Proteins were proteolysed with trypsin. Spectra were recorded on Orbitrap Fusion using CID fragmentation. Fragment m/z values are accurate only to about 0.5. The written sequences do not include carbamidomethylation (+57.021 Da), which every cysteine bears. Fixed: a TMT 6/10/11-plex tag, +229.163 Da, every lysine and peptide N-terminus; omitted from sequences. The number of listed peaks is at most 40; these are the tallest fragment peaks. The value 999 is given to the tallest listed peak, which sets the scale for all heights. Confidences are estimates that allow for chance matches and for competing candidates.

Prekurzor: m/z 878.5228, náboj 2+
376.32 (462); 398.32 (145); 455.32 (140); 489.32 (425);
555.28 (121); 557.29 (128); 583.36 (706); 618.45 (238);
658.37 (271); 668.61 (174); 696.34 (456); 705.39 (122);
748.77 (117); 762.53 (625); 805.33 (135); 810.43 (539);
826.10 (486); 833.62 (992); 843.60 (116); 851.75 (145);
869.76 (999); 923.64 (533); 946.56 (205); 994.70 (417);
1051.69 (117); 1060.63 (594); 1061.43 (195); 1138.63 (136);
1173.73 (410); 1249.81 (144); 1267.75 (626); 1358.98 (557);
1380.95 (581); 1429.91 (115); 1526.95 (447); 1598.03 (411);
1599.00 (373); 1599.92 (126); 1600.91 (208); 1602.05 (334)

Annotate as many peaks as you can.
y1 376.32
b2 398.32
b3 455.32
y2 489.32
a4 555.28
b4 583.36
y3 618.45
a5 668.61
b5 696.34
y4 705.39
y5 762.53
b6 810.43
y6 833.62
prec-H2O^2+ 869.76
b7 923.64
y7 946.56
b8 994.70
b9 1051.69
y8 1060.63
y8 iso1 1061.43
b10 1138.63
y9 1173.73
b11-H2O 1249.81
b11 1267.75
y11 1358.98
b12 1380.95
y12 1429.91

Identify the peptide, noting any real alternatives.
PAGQINIAGSEIK - 99%